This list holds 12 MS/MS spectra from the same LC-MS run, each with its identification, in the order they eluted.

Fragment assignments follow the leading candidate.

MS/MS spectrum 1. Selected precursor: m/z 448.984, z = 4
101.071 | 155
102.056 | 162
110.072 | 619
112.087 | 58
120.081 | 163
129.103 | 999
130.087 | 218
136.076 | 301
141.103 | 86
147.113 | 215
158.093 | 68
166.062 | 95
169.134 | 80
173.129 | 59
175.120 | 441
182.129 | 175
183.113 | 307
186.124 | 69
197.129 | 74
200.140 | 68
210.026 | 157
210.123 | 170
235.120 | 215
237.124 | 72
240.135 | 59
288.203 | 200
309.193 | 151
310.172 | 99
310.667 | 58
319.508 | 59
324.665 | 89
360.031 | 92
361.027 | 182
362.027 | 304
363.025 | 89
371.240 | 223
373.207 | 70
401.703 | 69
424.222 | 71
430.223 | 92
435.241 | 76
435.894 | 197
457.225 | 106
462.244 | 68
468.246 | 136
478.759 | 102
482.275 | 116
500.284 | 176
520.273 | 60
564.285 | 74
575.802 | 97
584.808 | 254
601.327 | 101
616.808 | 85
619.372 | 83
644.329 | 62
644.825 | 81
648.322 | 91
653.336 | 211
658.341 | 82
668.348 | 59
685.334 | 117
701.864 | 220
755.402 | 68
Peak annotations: 175.120 y1 +R, 288.203 y2 +L, 435.241 y3 +M[Oxidation], 564.285 y4 +E, 616.808 y10^2+, 685.334 y11^2+ +H, 457.225 y11^3+, 158.093 y1-17, 371.240 y3-64, 500.284 y4-64, 755.402 y7-64, 584.808 y10-64^2+, 653.336 y11-64^2+, 210.123 b2-18, 309.193 b3-18, 478.759 b8-18^2+, 101.071 a1, 200.140 a2, 648.322 internal PHERQ, 102.056 imm(E), 110.072 imm(H), 112.087 imm(R-17)
Match: QVVPHERQPGTEM[Oxidation]LR
Posterior probability: 90%
Molecular formula: C75H125N25O24S; Calculated mass: 1791.9050 Da; From protein: Laminin subunit alpha-5 (LAMA5, O15230); Protein positions: 1661-1675; Protein's organism: Homo sapiens

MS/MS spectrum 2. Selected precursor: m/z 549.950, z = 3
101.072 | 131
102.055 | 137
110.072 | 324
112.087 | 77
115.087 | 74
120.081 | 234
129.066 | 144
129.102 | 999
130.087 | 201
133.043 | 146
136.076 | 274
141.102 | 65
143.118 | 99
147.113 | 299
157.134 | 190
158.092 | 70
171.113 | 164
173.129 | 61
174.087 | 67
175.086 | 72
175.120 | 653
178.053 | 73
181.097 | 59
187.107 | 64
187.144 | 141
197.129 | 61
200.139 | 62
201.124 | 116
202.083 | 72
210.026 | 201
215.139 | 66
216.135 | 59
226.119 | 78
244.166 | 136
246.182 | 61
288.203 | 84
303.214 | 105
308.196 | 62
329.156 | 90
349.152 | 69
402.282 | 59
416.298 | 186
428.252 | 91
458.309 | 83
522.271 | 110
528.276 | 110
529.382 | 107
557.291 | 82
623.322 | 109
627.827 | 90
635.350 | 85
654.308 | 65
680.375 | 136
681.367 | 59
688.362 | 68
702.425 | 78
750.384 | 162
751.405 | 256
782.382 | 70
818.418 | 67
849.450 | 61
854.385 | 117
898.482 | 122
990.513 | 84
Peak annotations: 147.113 y1 +K, 522.271 y4 +C[Carbamidomethyl]SK, 635.350 y5 +L, 750.384 y6 +D, 849.450 y7 +V, 200.139 b2 +KA, 428.252 b4 +DL, 557.291 b5 +E, 129.102 y1-18, 130.087 y1-17, 654.308 b6-17, 101.072 imm(Q), 102.055 imm(E), 133.043 imm(C(cam))
Match: KADLENQVDLC[Carbamidomethyl]SKK
Posterior probability: 90%
Molecular formula: C68H118N20O25S; Calculated mass: 1646.8298 Da; From protein: Dynein axonemal heavy chain 7 (DNAH7, Q8WXX0); Protein positions: 2859-2872; Protein's organism: Homo sapiens

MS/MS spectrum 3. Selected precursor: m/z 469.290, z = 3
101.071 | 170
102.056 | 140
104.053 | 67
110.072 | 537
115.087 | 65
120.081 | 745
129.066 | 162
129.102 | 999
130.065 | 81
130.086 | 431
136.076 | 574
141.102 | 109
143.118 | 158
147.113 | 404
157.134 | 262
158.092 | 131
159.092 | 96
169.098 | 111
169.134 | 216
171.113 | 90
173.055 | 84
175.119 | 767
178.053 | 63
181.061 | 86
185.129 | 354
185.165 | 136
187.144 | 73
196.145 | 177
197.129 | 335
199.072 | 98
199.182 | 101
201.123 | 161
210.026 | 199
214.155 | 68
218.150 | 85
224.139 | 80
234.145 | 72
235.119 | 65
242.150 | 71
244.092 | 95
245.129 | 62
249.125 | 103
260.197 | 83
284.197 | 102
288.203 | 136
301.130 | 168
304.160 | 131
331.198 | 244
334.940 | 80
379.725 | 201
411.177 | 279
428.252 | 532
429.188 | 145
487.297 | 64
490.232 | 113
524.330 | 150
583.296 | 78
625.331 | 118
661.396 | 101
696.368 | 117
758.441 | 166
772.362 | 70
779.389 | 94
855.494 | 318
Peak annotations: 175.119 y1 +R, 288.203 y2 +L, 524.330 y4 +HV, 661.396 y5 +H, 331.198 y5^2+, 758.441 y6 +P, 379.725 y6^2+, 855.494 y7 +P, 428.252 y7^2+, 185.129 b2 +LA, 284.197 b3 +V, 158.092 y1-17, 157.134 a2, 242.150 internal AVA, 110.072 imm(H)
Match: LAVAPVPPHHVLR
Posterior probability: 90%
Molecular formula: C66H108N20O14; Calculated mass: 1404.8354 Da; From protein: WD repeat-containing protein 97 (WDR97, A6NE52); Protein positions: 252-264; Protein's organism: Homo sapiens

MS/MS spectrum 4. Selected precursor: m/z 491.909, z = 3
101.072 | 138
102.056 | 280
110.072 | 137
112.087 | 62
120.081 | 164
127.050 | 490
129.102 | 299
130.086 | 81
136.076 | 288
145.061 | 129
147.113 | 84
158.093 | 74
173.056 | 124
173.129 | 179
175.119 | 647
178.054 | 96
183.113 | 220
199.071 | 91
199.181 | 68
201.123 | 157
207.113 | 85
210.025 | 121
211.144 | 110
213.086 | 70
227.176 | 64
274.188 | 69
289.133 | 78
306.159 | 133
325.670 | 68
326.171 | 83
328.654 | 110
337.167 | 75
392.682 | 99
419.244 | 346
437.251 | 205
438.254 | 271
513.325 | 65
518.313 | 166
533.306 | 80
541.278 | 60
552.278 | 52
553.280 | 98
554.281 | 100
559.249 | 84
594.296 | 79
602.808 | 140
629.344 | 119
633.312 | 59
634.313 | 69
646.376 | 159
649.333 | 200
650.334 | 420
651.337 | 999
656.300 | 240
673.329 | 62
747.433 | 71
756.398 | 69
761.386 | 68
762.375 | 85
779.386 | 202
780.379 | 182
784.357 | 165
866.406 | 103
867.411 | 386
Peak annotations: 175.119 y1 +R, 306.159 y2 +M, 419.244 y3 +L, 518.313 y4 +V, 646.376 y5 +Q, 602.808 y10^2+, 651.337 y11^2+ +P, 173.056 b2 +GD, 158.093 y1-17, 289.133 y2-17, 629.344 y5-17, 594.296 y10-17^2+, 145.061 a2, 541.278 internal PSRAE, 656.300 internal PSRAED, 101.072 imm(Q), 102.056 imm(E), 112.087 imm(R-17)
Match: GDPSRAEDQVLMR
Posterior probability: 99%
Molecular formula: C59H100N20O22S; Calculated mass: 1472.7042 Da; From protein: Dynein axonemal heavy chain 17 (DNAH17, Q9UFH2); Protein positions: 2037-2049; Protein's organism: Homo sapiens

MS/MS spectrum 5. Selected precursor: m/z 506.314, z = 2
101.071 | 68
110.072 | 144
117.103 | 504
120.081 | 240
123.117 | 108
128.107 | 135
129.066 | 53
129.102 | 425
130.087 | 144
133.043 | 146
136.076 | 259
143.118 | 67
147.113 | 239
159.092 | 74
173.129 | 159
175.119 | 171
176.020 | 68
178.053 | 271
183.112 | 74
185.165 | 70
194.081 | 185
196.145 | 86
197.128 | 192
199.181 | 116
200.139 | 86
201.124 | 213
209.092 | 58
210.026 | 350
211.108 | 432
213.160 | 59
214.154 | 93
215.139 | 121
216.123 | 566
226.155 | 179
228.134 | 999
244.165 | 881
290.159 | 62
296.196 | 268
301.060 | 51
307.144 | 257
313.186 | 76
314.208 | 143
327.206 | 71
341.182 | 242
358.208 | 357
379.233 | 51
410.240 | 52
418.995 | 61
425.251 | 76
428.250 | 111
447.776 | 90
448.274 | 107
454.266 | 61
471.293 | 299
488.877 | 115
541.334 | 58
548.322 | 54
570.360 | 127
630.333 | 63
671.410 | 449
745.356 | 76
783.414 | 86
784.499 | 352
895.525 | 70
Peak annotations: 147.113 y1 +K, 244.165 y2 +P, 358.208 y3 +N, 471.293 y4 +L, 570.360 y5 +V, 671.410 y6 +T, 784.499 y7 +I, 228.134 b2 +VQ, 541.334 b5 +ITV, 129.102 y1-18, 130.087 y1-17, 226.155 y2-18, 341.182 y3-17, 454.266 y4-17, 327.206 y6-18^2+, 895.525 y8-17, 447.776 y8-18^2+, 211.108 b2-17, 200.139 a2, 173.129 internal TV-28, 183.112 internal TV-18, 185.165 internal VL-28, 197.128 internal IT-18, 201.124 internal TV, 213.160 internal VL, 215.139 internal IT, 296.196 internal ITV-18, 314.208 internal ITV, 428.250 internal TVLN, 101.071 imm(Q)
Match: VQITVLNPK
Posterior probability: 99%
Molecular formula: C46H82N12O13; Calculated mass: 1010.6124 Da; From protein: Dynein axonemal heavy chain 7 (DNAH7, Q8WXX0); Protein positions: 1640-1648; Protein's organism: Homo sapiens

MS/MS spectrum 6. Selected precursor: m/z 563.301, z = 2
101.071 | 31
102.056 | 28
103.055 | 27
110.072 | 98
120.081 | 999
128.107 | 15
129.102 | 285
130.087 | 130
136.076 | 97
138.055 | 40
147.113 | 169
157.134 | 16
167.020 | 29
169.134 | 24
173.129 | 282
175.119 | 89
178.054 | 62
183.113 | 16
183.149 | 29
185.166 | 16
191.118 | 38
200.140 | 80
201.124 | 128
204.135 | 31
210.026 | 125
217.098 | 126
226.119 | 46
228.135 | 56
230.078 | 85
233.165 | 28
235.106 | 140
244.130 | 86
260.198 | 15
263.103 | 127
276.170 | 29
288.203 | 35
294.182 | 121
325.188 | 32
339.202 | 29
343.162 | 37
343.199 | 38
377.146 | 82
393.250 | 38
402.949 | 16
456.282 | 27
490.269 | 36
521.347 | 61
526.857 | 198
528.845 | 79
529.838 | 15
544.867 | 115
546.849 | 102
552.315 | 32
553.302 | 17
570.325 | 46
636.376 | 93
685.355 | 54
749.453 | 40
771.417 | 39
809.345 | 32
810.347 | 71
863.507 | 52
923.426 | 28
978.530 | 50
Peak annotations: 147.113 y1 +K, 294.182 y2 +F, 393.250 y3 +V, 521.347 y4 +K, 636.376 y5 +D, 749.453 y6 +I, 863.507 y7 +N, 978.530 y8 +D, 263.103 b2 +FD, 377.146 b3 +N, 129.102 y1-18, 130.087 y1-17, 276.170 y2-18, 235.106 a2, 200.140 internal NI-28, 228.135 internal NI, 230.078 internal DN, 244.130 internal DK, 343.162 internal DNI, 343.199 internal DKV, 456.282 internal IDKV, 490.269 internal DKVF, 120.081 imm(F)
Match: FDNIDKVFK
Posterior probability: 99%
Molecular formula: C53H80N12O15; Calculated mass: 1124.5866 Da; From protein: Dynein axonemal heavy chain 10 (DNAH10, Q8IVF4); Protein positions: 1507-1515; Protein's organism: Homo sapiens

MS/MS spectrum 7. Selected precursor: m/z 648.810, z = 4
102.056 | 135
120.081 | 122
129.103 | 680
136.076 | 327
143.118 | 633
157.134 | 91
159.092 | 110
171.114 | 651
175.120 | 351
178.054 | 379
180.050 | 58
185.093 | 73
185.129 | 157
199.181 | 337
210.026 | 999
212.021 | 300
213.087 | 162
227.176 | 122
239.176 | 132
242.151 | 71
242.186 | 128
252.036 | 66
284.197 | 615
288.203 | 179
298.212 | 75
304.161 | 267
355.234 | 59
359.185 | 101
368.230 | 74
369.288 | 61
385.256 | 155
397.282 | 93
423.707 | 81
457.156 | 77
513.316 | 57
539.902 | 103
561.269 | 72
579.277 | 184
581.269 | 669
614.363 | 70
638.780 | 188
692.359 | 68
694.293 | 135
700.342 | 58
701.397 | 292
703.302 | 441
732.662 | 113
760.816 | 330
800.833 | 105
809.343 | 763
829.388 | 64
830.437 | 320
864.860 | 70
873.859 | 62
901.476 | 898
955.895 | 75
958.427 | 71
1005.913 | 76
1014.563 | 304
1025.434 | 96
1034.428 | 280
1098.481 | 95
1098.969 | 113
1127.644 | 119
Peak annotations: 175.120 y1 +R, 304.161 y2 +E, 359.185 y5^2+ +QRE, 423.707 y6^2+ +E, 581.269 y8^2+ +WE, 638.780 y9^2+ +D, 703.302 y10^2+ +E, 760.816 y11^2+ +D, 809.343 y12^2+ +P, 539.902 y12^3+, 873.859 y13^2+ +E, 1005.913 y15^2+ +TY, 1034.428 y16^2+ +G, 1098.481 y17^2+ +K, 732.662 y17^3+, 171.114 b2 +VA, 284.197 b3 +I, 397.282 b4 +I, 700.342 y5-17, 829.388 y6-17, 958.427 y7-17, 694.293 y10-18^2+, 800.833 y12-17^2+, 864.860 y13-18^2+, 1025.434 y16-18^2+, 143.118 a2, 369.288 a4, 157.134 internal AI-28, 185.093 internal PD-28, 185.129 internal AI, 199.181 internal II-28, 213.087 internal PD, 227.176 internal II, 242.186 internal IK, 298.212 internal AII, 457.156 internal PDED, 102.056 imm(E), 136.076 imm(Y), 159.092 imm(W)
Match: VAIIKGTYEPDEDWEEQREER
Posterior probability: 99%
Molecular formula: C112H170N30O41; Calculated mass: 2591.2140 Da; From protein: Aquaporin-5 (AQP5, P55064); Protein positions: 236-256; Protein's organism: Homo sapiens

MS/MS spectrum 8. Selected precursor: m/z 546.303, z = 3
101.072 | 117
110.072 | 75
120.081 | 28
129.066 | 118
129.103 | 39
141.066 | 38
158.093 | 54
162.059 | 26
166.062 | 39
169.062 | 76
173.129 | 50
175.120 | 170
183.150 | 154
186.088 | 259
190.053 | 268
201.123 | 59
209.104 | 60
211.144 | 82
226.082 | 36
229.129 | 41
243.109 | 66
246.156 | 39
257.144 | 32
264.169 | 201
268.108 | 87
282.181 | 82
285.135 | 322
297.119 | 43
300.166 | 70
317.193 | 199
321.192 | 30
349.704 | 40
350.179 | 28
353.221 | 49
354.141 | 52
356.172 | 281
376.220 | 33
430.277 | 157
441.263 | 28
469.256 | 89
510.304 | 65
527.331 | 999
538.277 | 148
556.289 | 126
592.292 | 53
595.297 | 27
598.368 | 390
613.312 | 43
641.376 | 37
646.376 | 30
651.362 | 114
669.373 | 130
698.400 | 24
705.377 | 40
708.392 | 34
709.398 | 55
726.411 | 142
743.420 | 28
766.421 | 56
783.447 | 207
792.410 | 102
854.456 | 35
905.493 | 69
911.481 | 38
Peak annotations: 175.120 y1 +R, 246.156 y2 +A, 317.193 y3 +A, 430.277 y4 +I, 527.331 y5 +P, 264.169 y5^2+, 598.368 y6 +A, 783.447 y8 +GQ, 285.135 b2 +FH, 356.172 b3 +A, 469.256 b4 +L, 556.289 b5 +S, 669.373 b6 +L, 854.456 b8 +GQ, 911.481 b9 +G, 158.093 y1-17, 229.129 y2-17, 300.166 y3-17, 510.304 y5-17, 709.398 y7-17, 766.421 y8-17, 538.277 b5-18, 651.362 b6-18, 441.263 a4, 641.376 a6, 173.129 internal LS-28, 183.150 internal PI-28, 186.088 internal GQ, 201.123 internal LS, 209.104 internal HA, 211.144 internal PI, 243.109 internal GQG, 282.181 internal API, 353.221 internal APIA, 101.072 imm(Q), 110.072 imm(H), 120.081 imm(F)
Match: FHALSLGQGQAPIAAR
Posterior probability: 99%
Molecular formula: C73H117N23O20; Calculated mass: 1635.8845 Da; From protein: Dynein axonemal heavy chain 2 (DNAH2, Q9P225); Protein positions: 3864-3879; Protein's organism: Homo sapiens

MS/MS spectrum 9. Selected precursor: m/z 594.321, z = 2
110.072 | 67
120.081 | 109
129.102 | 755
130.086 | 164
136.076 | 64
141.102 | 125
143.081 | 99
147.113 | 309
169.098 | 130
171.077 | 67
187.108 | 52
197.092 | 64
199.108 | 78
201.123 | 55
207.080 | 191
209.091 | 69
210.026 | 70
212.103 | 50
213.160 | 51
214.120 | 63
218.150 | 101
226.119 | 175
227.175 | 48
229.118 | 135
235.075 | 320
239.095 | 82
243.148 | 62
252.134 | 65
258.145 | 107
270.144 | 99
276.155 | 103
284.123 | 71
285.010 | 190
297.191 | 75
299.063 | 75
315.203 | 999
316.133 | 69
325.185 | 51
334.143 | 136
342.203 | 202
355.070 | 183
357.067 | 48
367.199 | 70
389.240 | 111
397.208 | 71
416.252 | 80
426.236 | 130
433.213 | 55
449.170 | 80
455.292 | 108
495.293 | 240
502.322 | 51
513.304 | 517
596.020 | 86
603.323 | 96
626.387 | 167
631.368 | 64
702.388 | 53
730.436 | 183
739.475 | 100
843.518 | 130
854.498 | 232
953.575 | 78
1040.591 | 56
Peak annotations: 147.113 y1 +K, 218.150 y2 +A, 315.203 y3 +P, 416.252 y4 +T, 513.304 y5 +P, 626.387 y6 +L, 739.475 y7 +L, 854.498 y8 +D, 953.575 y9 +V, 1040.591 y10 +S, 235.075 b2 +M[Oxidation]S, 334.143 b3 +V, 449.170 b4 +D, 129.102 y1-18, 130.086 y1-17, 201.123 y2-17, 297.191 y3-18, 495.293 y5-18, 171.077 b2-64, 270.144 b3-64, 316.133 b3-18, 207.080 a2, 141.102 internal PA-28, 169.098 internal PA, 187.108 internal SV, 199.108 internal PT, 227.175 internal LL, 229.118 internal DL, 342.203 internal DLL, 367.199 internal PTPA
Match: M[Oxidation]SVDLLPTPAK
Posterior probability: 99%
Molecular formula: C52H90N12O17S; Calculated mass: 1186.6268 Da; From protein: Dynein axonemal heavy chain 6 (DNAH6, Q9C0G6); Protein positions: 2280-2290; Protein's organism: Homo sapiens
Looks chimeric with: VNKIVEILEK, 2+, precursor 592.87. Ions: 214.120 b2, 276.155 y2, 389.240 y3, 502.322 y4, 631.368 y5, 730.436 y6, 843.518 y7

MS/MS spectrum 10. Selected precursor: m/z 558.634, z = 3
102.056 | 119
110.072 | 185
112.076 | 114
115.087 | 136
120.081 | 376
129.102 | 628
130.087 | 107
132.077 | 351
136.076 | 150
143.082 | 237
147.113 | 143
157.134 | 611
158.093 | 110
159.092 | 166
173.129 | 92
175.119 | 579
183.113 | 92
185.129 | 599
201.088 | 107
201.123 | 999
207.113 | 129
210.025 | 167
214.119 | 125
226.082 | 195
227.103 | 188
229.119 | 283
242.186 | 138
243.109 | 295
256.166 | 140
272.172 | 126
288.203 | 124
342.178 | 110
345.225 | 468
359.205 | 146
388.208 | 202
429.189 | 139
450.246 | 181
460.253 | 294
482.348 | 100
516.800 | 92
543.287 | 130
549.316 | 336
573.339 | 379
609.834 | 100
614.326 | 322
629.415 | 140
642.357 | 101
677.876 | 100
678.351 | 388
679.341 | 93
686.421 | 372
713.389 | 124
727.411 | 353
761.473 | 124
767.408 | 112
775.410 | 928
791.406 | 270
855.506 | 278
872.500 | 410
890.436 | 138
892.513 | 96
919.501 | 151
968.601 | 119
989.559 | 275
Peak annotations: 175.119 y1 +R, 288.203 y2 +L, 345.225 y3 +G, 460.253 y4 +D, 791.406 y7 +IAM[Oxidation], 919.501 y8 +K, 516.800 y9^2+ +L, 609.834 y11^2+ +GE, 185.129 b2 +LA, 256.166 b3 +A, 158.093 y1-17, 543.287 y5-64, 614.326 y6-64, 727.411 y7-64, 855.506 y8-64, 157.134 a2, 214.119 internal AAA, 102.056 imm(E)
Match: LAAAEGELKIAM[Oxidation]DGLR
Posterior probability: 99%
Molecular formula: C71H124N20O24S; Calculated mass: 1672.8818 Da; From protein: Dynein axonemal heavy chain 7 (DNAH7, Q8WXX0); Protein positions: 2817-2832; Protein's organism: Homo sapiens

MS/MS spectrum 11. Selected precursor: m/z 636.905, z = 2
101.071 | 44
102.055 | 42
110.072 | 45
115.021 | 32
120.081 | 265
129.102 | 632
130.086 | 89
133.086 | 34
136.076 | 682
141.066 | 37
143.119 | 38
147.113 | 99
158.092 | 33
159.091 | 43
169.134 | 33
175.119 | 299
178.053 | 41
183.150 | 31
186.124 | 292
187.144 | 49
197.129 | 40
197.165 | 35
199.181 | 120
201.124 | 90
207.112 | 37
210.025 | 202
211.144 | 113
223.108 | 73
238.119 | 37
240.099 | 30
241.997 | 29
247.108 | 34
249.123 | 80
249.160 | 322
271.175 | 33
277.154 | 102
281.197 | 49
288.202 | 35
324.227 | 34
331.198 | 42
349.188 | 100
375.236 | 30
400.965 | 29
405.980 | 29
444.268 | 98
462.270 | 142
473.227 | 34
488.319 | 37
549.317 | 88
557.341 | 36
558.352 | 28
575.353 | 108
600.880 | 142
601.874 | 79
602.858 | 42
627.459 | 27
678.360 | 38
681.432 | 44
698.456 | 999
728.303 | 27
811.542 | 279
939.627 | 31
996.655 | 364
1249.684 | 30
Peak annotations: 175.119 y1 +R, 288.202 y2 +L, 375.236 y3 +S, 488.319 y4 +I, 698.456 y6 +PL, 811.542 y7 +L, 939.627 y8 +K, 996.655 y9 +G, 277.154 b2 +IY, 462.270 b4 +GK, 575.353 b5 +L, 158.092 y1-17, 271.175 y2-17, 681.432 y6-17, 444.268 b4-18, 557.341 b5-18, 249.160 a2, 183.150 internal LP-28, 186.124 internal GK, 201.124 internal IS, 211.144 internal LP, 324.227 internal LPL, 349.188 internal YGK, 136.076 imm(Y)
Match: IYGKLPLISLR
Posterior probability: 99%
Molecular formula: C61H105N15O14; Calculated mass: 1271.7965 Da; From protein: Intermembrane lipid transfer protein VPS13A (VPS13A, Q96RL7); Protein positions: 766-776; Protein's organism: Homo sapiens

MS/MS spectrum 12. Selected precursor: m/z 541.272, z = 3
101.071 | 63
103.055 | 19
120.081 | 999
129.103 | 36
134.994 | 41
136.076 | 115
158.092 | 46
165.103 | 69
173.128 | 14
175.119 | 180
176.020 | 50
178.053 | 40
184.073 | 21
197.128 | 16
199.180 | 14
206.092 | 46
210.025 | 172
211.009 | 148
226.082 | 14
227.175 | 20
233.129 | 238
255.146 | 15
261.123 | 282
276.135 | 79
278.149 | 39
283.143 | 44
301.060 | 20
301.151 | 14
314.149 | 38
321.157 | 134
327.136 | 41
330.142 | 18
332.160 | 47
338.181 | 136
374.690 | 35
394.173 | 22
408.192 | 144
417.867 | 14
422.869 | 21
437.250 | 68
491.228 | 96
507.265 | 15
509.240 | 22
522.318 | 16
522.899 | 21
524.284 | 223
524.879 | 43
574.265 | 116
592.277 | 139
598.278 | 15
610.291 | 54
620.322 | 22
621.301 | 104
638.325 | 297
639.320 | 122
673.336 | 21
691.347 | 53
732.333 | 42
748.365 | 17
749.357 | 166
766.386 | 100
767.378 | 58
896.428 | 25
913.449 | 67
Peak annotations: 175.119 y1 +R, 338.181 y2 +Y, 437.250 y3 +V, 524.284 y4 +S, 638.325 y5 +N, 766.386 y6 +Q, 913.449 y7 +F, 261.123 b2 +PY, 408.192 b3 +F, 509.240 b4 +T, 610.291 b5 +T, 158.092 y1-17, 321.157 y2-17, 621.301 y5-17, 749.357 y6-17, 374.690 y6-18^2+, 896.428 y7-17, 491.228 b4-18, 592.277 b5-18, 691.347 b6-18, 233.129 a2, 276.135 internal FQ, 283.143 internal NSV-18, 301.151 internal NSV, 330.142 internal QNS, 101.071 imm(Q), 120.081 imm(F), 136.076 imm(Y)
Match: PYFTTVFQNSVYR
Posterior probability: 99%
Molecular formula: C77H108N18O21; Calculated mass: 1620.7936 Da; From protein: Probable C-mannosyltransferase DPY19L2 (DPY19L2, Q6NUT2); Protein positions: 741-753; Protein's organism: Homo sapiens

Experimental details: Material from Homo sapiens was analysed. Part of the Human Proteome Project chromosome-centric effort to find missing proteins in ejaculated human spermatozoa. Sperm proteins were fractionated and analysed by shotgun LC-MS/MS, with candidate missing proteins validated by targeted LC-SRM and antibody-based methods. Recorded for this sample: material: ejaculated spermatozoa. Protein cleavage by trypsin. Peptide fragmentation: HCD.